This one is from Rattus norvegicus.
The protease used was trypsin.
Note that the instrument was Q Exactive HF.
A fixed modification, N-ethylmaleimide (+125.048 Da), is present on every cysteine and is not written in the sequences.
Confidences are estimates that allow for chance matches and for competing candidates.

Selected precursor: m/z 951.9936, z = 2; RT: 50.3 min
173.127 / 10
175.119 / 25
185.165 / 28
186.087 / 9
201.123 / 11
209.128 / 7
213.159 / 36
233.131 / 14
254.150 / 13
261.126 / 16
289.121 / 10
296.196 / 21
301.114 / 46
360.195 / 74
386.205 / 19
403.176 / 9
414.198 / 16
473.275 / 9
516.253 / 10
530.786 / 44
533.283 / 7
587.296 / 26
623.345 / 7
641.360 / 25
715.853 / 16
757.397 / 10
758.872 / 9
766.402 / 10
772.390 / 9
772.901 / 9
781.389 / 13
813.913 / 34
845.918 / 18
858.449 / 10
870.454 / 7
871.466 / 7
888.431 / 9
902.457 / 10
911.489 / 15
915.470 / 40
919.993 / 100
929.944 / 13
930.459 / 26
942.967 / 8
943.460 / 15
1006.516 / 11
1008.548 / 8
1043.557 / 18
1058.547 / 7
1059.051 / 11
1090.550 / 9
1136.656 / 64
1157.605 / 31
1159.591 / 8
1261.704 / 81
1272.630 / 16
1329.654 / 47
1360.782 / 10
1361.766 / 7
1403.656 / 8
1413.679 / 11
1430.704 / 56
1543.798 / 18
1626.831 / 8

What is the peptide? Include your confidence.
- VIM(ox)ITGDNKGTAVAICR 99%

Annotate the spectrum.
175.119 = y1, 185.165 = a2, 213.159 = b2, 233.131 = IM(ox)-28 internal, 261.126 = IM(ox) internal, 296.196 = b3-64, 360.195 = b3, 403.176 = y2, 473.275 = b4, 516.253 = y3, 587.296 = y4, 715.853 = y13^2, 757.397 = y6, 772.390 = y14^2, 813.913 = y15-64^2, 845.918 = y15^2, 858.449 = y7, 870.454 = y16-64^2, 902.457 = y16^2, 915.470 = y8, 919.993 = precursor-64^2, 1043.557 = y9, 1157.605 = y10, 1272.630 = y11, 1329.654 = y12, 1413.679 = y13-17, 1430.704 = y13, 1543.798 = y14, 1626.831 = y15-64

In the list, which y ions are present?
y1, y2, y3, y4, y6, y7, y8, y9, y10, y11, y12, y13, y14, y15 and y16.

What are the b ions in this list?
b2, b3 and b4.

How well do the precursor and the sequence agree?
The m/z should be 951.9924 in theory, so the error is +1.2 ppm.

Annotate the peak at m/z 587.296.
The ion observed at m/z 587.296 is y4. It represents the last 4 residues (AICR), charge 1+.